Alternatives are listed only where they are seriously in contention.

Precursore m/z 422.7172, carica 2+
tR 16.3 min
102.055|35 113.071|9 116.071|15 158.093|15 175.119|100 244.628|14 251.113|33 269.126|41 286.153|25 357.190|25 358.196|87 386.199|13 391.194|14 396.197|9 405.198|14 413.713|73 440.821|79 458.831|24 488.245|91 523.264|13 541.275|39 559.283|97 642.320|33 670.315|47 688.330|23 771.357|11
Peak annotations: 175.119 -> y1; 391.194 -> y3; 488.245 -> y4; 244.628 -> y4^2+; 559.283 -> y5; 358.196 -> y6^2+; 286.153 -> b2; 357.190 -> b3; 541.275 -> b5; 670.315 -> b6; 158.093 -> y1-17; 269.126 -> b2-17; 523.264 -> b5-18; 102.055 -> a1; 642.320 -> a6; 413.713 -> prec-18^2+
Best match: ERAPSER (prob. 0.99)
Monoisotopic mass: 843.4199 Da
Error: -0.0 ppm
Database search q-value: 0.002
Observed mass: 843.420 Da

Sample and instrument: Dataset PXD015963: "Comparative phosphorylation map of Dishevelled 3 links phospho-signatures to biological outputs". Biological source: Homo sapiens. Recorded for this sample: strain: HEK293T; material: cells, anti-FLAG immunoprecipitate (DVL3 gel band); genotype: FLAG-DVL3 overexpression; treatment: CK2α co-expression; extract: TiO2 phosphopeptide enrichment. The sample was digested using trypsin. Instrument: LTQ Orbitrap Elite; fragmentation: HCD.